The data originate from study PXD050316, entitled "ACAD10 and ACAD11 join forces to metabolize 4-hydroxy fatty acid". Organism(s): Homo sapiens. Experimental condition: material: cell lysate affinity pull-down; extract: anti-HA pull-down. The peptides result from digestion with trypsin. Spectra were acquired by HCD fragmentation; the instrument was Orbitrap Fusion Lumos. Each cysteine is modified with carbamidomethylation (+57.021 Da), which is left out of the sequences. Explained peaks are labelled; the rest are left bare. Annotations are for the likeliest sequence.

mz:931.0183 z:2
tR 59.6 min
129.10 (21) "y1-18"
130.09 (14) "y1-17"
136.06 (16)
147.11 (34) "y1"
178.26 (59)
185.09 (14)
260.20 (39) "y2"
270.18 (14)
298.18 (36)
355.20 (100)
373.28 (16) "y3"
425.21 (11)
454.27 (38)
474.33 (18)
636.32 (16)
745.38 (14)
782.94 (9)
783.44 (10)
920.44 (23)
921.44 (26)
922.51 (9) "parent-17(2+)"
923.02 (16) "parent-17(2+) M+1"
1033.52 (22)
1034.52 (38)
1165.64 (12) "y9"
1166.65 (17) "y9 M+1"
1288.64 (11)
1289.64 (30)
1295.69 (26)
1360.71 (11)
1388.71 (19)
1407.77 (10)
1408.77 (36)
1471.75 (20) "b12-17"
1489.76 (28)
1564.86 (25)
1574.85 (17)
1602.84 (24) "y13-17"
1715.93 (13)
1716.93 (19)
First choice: LKDNKPNYKLDHIIK + a sodium ion in place of a proton (+21.982 Da) (site open) [40%]; alternatively something else [60%]
Neutral mass: 1860.022 Da